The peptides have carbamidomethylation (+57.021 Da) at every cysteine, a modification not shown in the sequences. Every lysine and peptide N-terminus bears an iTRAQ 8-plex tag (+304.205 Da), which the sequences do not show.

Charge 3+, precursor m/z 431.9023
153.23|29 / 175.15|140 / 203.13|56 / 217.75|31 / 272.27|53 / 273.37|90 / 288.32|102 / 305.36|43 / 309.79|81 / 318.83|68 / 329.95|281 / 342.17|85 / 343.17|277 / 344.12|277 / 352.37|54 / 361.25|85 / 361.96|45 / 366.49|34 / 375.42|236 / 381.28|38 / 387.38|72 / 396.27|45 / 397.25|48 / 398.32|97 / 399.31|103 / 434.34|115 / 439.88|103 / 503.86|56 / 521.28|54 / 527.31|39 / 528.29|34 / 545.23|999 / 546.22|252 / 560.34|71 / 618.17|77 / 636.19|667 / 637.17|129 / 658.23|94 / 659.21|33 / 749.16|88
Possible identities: {"ESDIEQLR": 0.99}
PTMs: only the fixed ones | Chemical formula: C47[13C]7H92N15[15N]O20 | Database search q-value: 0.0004 | Source protein: Rho-associated protein kinase 1 (Rock1, Q63644) | Position in protein: 1084-1091 | Neutral mass: 1292.685 Da | Residues the ladder does not order: none
What each peak is: 175.15 (y1+), 273.37 (y4++), 288.32 (y2+), 329.95 (y5++), 375.42 (b4++), 387.38 (y6++), 398.32 (y3-H2O+), 434.34 (b1+), 439.88 (b5++), 503.86 (b6++), 521.28 (b2+), 545.23 (y4+), 546.22 (y4+ 13C), 560.34 (b7++), 618.17 (b3-H2O+), 636.19 (b3+), 637.17 (b3+ 13C), 658.23 (y5+), 659.21 (y5+ 13C), 749.16 (b4+)

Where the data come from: The sample under study is from Rattus rattus. Sample details: material: INS-1E insulinoma cells; strain: INS-1E. Enzyme: trypsin. Mass spectrometer: LTQ Orbitrap Velos. Fragmentation method: CID. The fragment scans are low resolution (about ±0.5 m/z).